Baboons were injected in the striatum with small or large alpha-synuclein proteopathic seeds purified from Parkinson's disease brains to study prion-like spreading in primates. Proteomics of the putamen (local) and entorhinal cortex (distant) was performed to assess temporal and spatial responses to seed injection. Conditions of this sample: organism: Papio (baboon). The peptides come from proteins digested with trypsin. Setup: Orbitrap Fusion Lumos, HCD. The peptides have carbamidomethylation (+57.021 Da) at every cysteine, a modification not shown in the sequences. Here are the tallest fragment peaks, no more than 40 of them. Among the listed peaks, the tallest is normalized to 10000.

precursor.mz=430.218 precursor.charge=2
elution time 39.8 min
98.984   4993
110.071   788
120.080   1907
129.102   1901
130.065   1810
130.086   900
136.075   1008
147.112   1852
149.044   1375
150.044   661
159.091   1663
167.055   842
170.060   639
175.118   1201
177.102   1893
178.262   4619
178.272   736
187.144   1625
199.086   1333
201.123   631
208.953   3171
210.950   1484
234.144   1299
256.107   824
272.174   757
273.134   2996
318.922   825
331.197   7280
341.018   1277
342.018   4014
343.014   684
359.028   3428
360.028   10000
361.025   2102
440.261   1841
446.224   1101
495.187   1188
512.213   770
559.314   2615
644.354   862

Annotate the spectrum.
y_1	147.11
y_2	234.14
y_3	331.20
y_4	446.22
y_5	559.31
y_1-H2O	129.10
y_1-NH3	130.09
b_4-NH3	512.21
a_2	273.13
imm(W)	159.09

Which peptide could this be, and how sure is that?
1. NWLDPSK | 0.99

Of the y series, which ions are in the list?
y1, y2, y3, y4 and y5.

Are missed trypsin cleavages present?
None.